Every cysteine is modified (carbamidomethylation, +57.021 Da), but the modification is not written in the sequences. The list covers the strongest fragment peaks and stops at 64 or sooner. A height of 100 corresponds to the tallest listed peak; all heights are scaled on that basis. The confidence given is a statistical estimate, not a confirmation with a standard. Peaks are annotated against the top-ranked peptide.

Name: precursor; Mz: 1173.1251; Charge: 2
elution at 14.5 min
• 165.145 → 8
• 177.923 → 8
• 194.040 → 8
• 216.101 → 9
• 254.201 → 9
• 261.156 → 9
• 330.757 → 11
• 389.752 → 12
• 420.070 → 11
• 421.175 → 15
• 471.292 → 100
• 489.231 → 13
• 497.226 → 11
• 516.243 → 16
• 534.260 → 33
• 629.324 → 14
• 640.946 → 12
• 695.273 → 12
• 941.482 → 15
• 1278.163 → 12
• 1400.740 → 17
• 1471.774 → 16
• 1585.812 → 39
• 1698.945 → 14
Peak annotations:
- y2 +NK, 261.156
- y4 +PL, 471.292
- y13, 1400.740
- y14 +A, 1471.774
- y15 +N, 1585.812
- b4, 421.175
- b5 +L, 534.260
- b5-H2O, 516.243
- b6-H2O, 629.324
Best match: SAFDLIINATSASLNNELPLNK
Confidence in the match: high
Mods: none; Precursor mass error: +3.5 ppm; Bond coverage: 7 of 21

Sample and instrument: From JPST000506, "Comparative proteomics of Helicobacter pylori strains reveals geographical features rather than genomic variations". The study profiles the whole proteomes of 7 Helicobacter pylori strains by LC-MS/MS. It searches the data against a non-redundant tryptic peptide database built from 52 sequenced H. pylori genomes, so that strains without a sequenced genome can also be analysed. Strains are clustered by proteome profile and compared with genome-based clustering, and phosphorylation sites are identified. Sample conditions: organism: Helicobacter pylori. The digesting enzyme was trypsin.